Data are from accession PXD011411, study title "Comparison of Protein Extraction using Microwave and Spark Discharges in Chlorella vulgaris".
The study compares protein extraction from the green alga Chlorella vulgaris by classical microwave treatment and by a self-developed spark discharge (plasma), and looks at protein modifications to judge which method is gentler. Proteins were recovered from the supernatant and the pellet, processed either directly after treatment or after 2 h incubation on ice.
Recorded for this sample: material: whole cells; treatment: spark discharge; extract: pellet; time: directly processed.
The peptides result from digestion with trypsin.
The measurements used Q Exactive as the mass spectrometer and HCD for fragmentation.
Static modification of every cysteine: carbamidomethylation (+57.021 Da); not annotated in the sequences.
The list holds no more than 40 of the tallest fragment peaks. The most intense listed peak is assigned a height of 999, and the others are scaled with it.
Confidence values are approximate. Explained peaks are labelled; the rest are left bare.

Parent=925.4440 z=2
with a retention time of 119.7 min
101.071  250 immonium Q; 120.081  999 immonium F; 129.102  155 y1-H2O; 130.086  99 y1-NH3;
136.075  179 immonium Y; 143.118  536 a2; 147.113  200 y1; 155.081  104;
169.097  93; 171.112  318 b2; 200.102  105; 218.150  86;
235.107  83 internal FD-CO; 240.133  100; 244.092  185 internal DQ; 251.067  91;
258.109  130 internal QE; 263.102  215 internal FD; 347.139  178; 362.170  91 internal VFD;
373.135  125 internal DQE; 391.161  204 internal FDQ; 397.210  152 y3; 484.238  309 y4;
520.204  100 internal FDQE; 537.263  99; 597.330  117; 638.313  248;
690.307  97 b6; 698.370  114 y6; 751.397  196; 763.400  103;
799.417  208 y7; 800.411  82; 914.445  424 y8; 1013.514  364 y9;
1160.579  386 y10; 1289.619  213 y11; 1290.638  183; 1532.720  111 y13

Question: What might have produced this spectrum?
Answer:
* AVFDQEFVDTTLSSYK (secure)

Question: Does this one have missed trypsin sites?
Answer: No missed sites.

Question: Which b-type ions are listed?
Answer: b2 and b6.